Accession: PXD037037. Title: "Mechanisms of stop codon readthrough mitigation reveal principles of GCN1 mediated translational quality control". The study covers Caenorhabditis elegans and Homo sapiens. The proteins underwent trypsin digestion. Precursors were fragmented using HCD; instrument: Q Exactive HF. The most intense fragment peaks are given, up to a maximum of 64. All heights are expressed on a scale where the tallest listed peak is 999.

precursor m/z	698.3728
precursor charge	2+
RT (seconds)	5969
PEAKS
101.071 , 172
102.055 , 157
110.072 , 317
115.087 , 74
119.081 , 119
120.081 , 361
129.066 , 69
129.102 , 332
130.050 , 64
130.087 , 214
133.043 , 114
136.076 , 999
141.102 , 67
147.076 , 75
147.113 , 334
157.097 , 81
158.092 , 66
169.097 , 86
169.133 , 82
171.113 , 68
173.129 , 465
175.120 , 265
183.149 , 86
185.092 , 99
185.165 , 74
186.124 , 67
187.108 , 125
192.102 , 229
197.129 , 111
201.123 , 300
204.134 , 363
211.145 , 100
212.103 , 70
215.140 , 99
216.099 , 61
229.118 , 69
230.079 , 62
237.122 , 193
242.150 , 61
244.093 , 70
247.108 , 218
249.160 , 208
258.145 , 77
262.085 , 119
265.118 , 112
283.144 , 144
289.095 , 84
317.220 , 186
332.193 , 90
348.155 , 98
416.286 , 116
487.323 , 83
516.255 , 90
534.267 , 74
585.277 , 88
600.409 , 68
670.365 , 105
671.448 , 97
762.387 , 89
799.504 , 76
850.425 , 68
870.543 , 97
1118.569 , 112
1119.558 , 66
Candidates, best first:
* YTTC[Carbamidomethyl]AQALAVIGK (99%)
Formula: C61H102N16O19S
Theoretical neutral mass: 1394.7228 Da
Error: +5.9 ppm
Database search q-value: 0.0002
Source protein: Mitochondrial carrier (mtch-1, H2KYJ5)
Position in protein: 182-194
Order taken from the database: Y1-T2, T3-C4
Peak annotations: 101.071 Q immonium; 129.102 y1-H2O; 130.087 y1-NH3; 133.043 C(cam) immonium; 136.076 Y immonium; 147.113 y1; 186.124 y2-H2O; 187.108 y2-NH3; 204.134 y2; 237.122 a2; 247.108 b2-H2O; 265.118 b2; 317.220 y3; 348.155 b3-H2O; 416.286 y4; 487.323 y5; 600.409 y6; 671.448 y7; 799.504 y8; 870.543 y9